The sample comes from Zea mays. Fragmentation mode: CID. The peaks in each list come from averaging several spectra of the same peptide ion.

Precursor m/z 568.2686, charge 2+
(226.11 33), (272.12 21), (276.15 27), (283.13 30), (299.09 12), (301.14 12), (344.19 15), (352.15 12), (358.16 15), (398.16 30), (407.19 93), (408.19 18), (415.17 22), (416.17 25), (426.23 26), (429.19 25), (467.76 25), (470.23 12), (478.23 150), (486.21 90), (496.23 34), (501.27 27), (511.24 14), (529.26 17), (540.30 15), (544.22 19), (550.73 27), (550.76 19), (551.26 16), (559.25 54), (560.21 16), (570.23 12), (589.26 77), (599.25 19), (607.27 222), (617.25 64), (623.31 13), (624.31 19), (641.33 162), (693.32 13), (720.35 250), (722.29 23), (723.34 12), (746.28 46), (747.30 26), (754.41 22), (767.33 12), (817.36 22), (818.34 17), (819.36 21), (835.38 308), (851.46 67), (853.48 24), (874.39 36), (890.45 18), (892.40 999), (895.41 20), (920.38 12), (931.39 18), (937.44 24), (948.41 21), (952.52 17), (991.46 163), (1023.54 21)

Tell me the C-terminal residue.
Lysine (K).

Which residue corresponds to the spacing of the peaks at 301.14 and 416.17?
The distance between the peaks is 115.03, which fits the residue mass of aspartate (D), 115.03.

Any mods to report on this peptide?
None.

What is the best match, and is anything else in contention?
GSVGDIEAMEK
Posterior probability: 99%

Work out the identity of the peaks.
[(272.12, "int VGD"), (276.15, "y2"), (301.14, "b4"), (398.16, "b5-18"), (407.19, "y3"), (408.19, "y3+i"), (415.17, "int GDIE"), (416.17, "b5"), (429.19, "int DIEA"), (478.23, "y4"), (496.23, "y9^2"), (511.24, "b6-18"), (529.26, "b6"), (559.25, "parent-18^2"), (589.26, "y5-18"), (607.27, "y5"), (720.35, "y6"), (817.36, "y7-18"), (818.34, "y7-17"), (835.38, "y7"), (874.39, "y8-18"), (892.40, "y8"), (991.46, "y9")]

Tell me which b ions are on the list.
b4, b5 and b6.

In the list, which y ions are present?
y2, y3, y4, y5, y6, y7, y8 and y9.